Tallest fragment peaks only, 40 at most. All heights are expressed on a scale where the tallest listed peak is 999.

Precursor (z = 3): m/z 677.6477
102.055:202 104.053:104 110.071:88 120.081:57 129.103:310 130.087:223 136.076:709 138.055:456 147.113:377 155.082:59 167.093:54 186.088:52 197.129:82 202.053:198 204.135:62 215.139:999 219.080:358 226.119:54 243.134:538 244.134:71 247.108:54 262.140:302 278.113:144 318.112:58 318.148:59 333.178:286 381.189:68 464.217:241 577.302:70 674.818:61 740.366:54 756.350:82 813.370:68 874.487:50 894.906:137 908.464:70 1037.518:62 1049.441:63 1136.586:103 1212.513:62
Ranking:
* LEYNYNSH[Carbamidomethyl]NVYIMADK	likely
Fragment ions: 147.11 [y1+]; 262.14 [y2+]; 333.18 [y3+]; 167.09 [y3++]; 464.22 [y4+]; 577.30 [y5+]; 740.37 [y6+]; 674.82 [y11++]; 756.35 [y12++]; 813.37 [y13++]; 894.91 [y14++]; 243.13 [b2+]; 129.10 [y1-H2O+]; 130.09 [y1-NH3+]; 215.14 [a2+]; 278.11 [internal YN]; 318.11 [internal MAD]; 102.06 [E immonium]; 104.05 [M immonium]; 110.07 [H immonium]; 136.08 [Y immonium]

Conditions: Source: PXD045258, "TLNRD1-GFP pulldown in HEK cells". Organism: Homo sapiens. Experimental condition: strain: HEK293T; material: cell lysate; genotype: transient expression of GFP; treatment: GFP bait (control); medium: DMEM with 10% fetal bovine serum; extract: GFP-Trap pulldown. Digested with trypsin. Spectra from Orbitrap Fusion Lumos, fragmentation method HCD.